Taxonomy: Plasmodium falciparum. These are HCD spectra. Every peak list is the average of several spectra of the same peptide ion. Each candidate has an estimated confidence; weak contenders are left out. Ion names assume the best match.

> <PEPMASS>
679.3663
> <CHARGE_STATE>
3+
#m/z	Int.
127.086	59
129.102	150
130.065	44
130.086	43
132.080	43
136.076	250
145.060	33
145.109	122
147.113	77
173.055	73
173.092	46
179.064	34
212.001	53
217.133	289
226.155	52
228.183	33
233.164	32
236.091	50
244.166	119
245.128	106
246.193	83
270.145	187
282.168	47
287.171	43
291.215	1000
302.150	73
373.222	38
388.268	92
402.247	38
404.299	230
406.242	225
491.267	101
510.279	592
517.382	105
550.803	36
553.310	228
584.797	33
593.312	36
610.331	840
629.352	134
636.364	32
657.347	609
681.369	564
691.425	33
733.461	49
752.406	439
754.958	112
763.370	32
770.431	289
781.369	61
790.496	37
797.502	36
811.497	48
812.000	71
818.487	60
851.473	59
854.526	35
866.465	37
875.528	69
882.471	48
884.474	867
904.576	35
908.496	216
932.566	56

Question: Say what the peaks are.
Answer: 291.215: y_1 | 406.242: y_2 | 553.310: y_3 | 610.331: y_4 | 681.369: y_5 | 752.406: y_6 | 851.473: y_7 | 908.496: y_8 | 282.168: b_1 | 510.279: b_3 | 657.347: b_4 | 770.431: b_5 | 884.474: b_6 | 491.267: b_7++ | 593.312: b_9++ | 866.465: b_6-H2O | 584.797: b_9-NH3++ | 629.352: a_4 | 217.133: internal-PF-CO | 245.128: internal-PF | 302.150: internal-PFG | 145.109: tag ion

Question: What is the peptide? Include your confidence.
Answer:
#1 [+144.1021]-HLDFINPFGVAAGFDK[+144.1021] (prob. 99%)